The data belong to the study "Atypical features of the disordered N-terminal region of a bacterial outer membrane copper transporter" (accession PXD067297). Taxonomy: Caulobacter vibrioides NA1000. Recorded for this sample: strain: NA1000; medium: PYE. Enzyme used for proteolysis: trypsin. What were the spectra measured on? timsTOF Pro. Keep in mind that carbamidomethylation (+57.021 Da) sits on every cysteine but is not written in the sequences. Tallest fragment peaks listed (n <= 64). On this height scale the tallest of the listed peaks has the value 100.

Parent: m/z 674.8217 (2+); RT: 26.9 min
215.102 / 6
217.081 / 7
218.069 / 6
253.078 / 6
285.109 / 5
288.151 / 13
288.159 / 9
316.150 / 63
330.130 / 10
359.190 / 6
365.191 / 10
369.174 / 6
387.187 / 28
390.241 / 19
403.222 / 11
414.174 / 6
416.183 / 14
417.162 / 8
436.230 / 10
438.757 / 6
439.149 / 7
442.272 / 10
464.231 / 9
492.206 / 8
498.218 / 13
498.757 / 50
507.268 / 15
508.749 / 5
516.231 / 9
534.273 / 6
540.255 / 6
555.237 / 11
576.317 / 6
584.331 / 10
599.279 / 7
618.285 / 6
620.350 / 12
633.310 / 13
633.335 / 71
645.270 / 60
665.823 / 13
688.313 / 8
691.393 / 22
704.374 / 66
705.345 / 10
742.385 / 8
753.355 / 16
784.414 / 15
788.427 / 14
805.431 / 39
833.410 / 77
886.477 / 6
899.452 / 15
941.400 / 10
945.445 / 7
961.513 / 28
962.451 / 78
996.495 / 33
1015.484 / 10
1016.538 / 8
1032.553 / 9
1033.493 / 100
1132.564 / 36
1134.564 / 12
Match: TDVAEEAGWATAK (near certain, 99%)
Modified residues: none
Precursor error: -1.3 ppm
Backbone bonds with an ion: 8 of 12
Organism: Caulobacter vibrioides
Neutral mass: 1347.629 Da
Stretches of unproven order: T1-D2, A10-K13
Fragment assignments: 1033.493 y10, 962.451 y9, 833.410 y8, 633.335 y6, 704.374 y7, 316.150 b3, 645.270 b6, 1132.564 y11, 387.187 b4, 390.241 y4, 665.823 precursor-H2O 2+, 498.218 b5-H2O, 1015.484 y10-H2O, 330.130 internal AEE, 941.400 b9-H2O, 288.159 a3, 516.231 b5, 945.445 y9-NH3, 217.081 b2, 359.190 a4, 215.102 internal DV, 369.174 b4-H2O, 576.317 y5